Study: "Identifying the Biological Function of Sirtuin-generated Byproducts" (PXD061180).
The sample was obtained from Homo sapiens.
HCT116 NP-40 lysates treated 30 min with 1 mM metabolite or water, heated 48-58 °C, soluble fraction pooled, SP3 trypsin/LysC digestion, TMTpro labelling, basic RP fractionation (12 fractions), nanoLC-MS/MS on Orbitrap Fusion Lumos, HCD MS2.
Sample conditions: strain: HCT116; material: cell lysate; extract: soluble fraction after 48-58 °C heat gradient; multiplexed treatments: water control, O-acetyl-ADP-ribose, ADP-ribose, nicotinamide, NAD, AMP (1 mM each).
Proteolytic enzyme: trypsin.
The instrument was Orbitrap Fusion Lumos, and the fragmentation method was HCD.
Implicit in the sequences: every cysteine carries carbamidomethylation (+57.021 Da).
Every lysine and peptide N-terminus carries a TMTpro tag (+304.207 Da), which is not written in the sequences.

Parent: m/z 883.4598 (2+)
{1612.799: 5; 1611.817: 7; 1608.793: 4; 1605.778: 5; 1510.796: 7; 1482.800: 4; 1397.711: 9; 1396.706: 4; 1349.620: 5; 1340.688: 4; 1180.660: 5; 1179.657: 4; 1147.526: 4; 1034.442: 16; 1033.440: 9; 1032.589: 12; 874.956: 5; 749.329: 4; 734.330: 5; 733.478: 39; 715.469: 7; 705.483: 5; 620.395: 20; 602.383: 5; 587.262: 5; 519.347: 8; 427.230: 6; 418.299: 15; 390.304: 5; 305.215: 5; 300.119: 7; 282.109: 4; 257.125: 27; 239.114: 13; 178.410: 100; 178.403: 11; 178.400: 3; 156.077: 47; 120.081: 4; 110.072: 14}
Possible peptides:
  LTTLPSDFCGLTH | 99%
Modified residues: only the fixed ones; Calculated monoisotopic mass: 1764.9041 Da; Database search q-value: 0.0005; Protein: Leucine-rich repeat-containing protein 59 (LRRC59, Q96AG4); Location: 51-63; Peptide ends: one end was not made by the enzyme
Fragment matches: {"H immonium": 110.072, "F immonium": 120.081, "y1": 156.077, "y2-18": 239.114, "y2": 257.125, "internal-PSD-18": 282.109, "internal-PSD": 300.119, "cleaved tag": 305.215, "a1": 390.304, "b1": 418.299, "y4": 427.230, "b2": 519.347, "y5": 587.262, "b3-18": 602.383, "b3": 620.395, "a4": 705.483, "b4-18": 715.469, "b4": 733.478, "y6": 734.330, "b7": 1032.589, "y9": 1033.440, "b8": 1179.657, "b8 iso1": 1180.660, "b10": 1396.706}